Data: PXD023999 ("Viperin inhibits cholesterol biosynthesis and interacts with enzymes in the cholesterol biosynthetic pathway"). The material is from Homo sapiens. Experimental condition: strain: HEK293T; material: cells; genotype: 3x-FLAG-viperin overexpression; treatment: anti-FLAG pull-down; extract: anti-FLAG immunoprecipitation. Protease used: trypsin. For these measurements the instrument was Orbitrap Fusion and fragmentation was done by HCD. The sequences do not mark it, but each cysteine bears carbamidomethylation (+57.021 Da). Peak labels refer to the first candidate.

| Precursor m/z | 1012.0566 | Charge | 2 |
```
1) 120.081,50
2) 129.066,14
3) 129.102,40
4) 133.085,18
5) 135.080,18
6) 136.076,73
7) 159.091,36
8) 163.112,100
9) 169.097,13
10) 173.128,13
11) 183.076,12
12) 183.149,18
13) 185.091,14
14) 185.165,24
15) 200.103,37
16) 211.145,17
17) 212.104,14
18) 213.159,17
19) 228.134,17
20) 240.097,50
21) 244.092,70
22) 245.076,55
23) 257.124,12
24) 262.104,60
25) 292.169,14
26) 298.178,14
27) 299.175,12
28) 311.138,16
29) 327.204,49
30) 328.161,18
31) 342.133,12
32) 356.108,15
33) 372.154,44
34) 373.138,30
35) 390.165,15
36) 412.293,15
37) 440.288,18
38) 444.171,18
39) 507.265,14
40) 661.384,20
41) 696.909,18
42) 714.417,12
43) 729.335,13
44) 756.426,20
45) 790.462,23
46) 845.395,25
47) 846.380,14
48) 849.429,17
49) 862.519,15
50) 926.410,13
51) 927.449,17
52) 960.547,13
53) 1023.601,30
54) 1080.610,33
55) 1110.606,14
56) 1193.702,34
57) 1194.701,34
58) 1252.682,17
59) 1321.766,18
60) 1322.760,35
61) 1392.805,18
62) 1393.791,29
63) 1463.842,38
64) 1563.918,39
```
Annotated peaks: 136.076 is imm(Y); 185.165 is a(2); 200.103 is int QA; 213.159 is b(2); 228.134 is int NL; 244.092 is y(2)-H2O; 245.076 is y(2)-NH3; 257.124 is int QQ; 262.104 is y(2); 327.204 is b(3); 328.161 is int AQQ; 372.154 is y(3)-H2O; 373.138 is y(3)-NH3; 390.165 is y(3); 412.293 is a(4); 440.288 is b(4); 444.171 is y(4)-NH3; 661.384 is b(12)^2; 696.909 is b(13)^2; 756.426 is b(7)-NH3; 1023.601 is b(9); 1193.702 is b(11); 1194.701 is b(11) isotope; 1321.766 is b(12); 1392.805 is b(13); 1463.842 is b(14)
Peptide: LVNLYGLLHGLQAAVAQQD
Probability: 99%
Chemical formula: C91H147N25O27; Monoisotopic mass: 2022.0898 Da; Mass error: +4.4 ppm; Bonds covered: 10 of 18; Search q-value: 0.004; Specificity: one end was not made by the enzyme; Order not shown by the fragments: L1-V2, Y5-H9, G10-L11, V15-A16, Q18-D19